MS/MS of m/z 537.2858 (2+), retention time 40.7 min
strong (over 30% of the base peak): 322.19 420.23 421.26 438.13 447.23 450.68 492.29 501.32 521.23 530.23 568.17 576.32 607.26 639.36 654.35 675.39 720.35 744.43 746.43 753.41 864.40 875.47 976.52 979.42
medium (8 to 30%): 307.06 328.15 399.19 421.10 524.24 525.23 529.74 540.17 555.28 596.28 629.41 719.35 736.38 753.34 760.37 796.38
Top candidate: PTEAVGVIC[+57.0215]K
Certainty: almost certain, 99%
Next best: n/a
Mods: carbamidomethylation on C9 | Chemical formula: C46H80N12O15S | Calculated mass: 1072.5587 Da | Intensity explained: 30% | Bonds covered: 7 of 9 | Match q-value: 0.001 | Residues whose order the peaks leave open: I8-K10
What each peak is:
* 420.23 = y3
* 576.32 = y5
* 675.39 = y6
* 746.43 = y7
* 875.47 = y8
* 976.52 = y9
* 328.15 = b3
* 399.19 = b4
* 555.28 = b6
* 654.35 = b7

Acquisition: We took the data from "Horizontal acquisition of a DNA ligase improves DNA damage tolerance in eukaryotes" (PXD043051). Sample from Adineta vaga. Sample details: material: whole animal soluble protein extract. The digest was prepared with trypsin. The experiment used timsTOF Pro as its mass spectrometer.